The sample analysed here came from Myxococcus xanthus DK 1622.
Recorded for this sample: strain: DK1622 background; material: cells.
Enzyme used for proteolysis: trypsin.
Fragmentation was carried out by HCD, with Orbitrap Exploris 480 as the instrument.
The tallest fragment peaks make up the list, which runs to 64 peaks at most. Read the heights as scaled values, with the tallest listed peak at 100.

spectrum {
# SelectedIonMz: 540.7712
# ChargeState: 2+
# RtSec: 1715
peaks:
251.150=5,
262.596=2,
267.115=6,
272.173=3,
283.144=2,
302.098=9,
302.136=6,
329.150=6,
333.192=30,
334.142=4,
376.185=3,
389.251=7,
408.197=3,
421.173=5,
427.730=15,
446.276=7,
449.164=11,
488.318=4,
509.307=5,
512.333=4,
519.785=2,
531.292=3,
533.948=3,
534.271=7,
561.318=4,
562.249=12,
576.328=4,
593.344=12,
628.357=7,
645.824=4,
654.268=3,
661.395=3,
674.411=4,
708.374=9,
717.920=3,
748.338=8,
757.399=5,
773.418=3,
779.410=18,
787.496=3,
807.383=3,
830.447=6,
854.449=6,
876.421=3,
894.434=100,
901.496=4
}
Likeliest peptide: SVDADFLWK (99%)
Modified residues: none
Theoretical neutral mass: 1079.5288 Da
Error: -0.8 ppm
Explained intensity: 56%
Bond coverage: 6 of 8
Protein match: Bifunctional protein GlmU (glmU, Q1DCI1)
Protein positions: 179-187
Taxon: Myxococcus xanthus
Precursor neutral mass: 1079.528 Da
Termini: one end was not made by the enzyme
Peak annotations: y7 = 894.434 | y2 = 333.192 | y6 = 779.410 | y4 = 593.344 | int(DADF) = 449.164 | int(DAD) = 302.098 | y5 = 708.374 | y3 = 446.276 | b3 = 302.136 | int(ADF) = 334.142 | y7-H2O = 876.421 | int(DFL) = 376.185